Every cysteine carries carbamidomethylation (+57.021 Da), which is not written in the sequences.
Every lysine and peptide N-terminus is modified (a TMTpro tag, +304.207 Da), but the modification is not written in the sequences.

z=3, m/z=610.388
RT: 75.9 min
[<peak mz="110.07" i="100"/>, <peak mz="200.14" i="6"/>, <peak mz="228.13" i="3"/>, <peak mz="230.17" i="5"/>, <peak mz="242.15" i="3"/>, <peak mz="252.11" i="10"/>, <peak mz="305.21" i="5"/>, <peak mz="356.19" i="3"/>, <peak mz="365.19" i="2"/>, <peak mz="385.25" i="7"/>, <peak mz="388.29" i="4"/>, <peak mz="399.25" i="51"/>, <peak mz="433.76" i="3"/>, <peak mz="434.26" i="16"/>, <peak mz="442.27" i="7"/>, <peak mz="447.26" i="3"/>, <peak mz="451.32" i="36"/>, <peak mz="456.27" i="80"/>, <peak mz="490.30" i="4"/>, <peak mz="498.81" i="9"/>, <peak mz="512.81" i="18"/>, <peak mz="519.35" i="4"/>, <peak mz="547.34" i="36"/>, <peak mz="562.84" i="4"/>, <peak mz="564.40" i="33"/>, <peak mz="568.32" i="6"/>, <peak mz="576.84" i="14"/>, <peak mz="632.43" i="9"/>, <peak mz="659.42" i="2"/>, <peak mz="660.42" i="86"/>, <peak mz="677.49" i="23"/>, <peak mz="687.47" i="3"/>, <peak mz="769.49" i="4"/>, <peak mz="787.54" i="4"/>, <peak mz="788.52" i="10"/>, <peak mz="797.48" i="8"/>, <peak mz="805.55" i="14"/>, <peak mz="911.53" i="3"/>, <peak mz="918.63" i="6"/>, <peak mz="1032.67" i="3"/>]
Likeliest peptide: ELLHNIQLLK (confidence 99%)
Modifications: only the fixed ones; Molecular formula: C72[13C]14H147N17[15N]4O21; Calculated monoisotopic mass: 1828.1431 Da; Share of listed intensity explained: 93%; Order taken from the database: none
Fragment matches: [(451.32, "y1"), (564.40, "y2"), (677.49, "y3"), (805.55, "y4"), (918.63, "y5"), (1032.67, "y6"), (434.26, "b1"), (547.34, "b2"), (660.42, "b3"), (797.48, "b4"), (399.25, "b4 2+"), (911.53, "b5"), (456.27, "b5 2+"), (512.81, "b6 2+"), (576.84, "b7 2+"), (787.54, "y4-H2O"), (788.52, "y4-NH3"), (447.26, "b5-H2O 2+"), (568.32, "b7-NH3 2+"), (519.35, "a2"), (632.43, "a3"), (769.49, "a4"), (200.14, "internal NI-CO"), (228.13, "internal NI"), (242.15, "internal IQ"), (252.11, "internal HN"), (356.19, "internal NIQ"), (365.19, "internal LHN"), (110.07, "imm H"), (305.21, "tag ion")]

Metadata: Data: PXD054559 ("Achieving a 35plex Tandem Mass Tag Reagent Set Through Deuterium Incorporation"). Species: Homo sapiens. The protein sample was treated with trypsin for digestion. The method of fragmentation was HCD.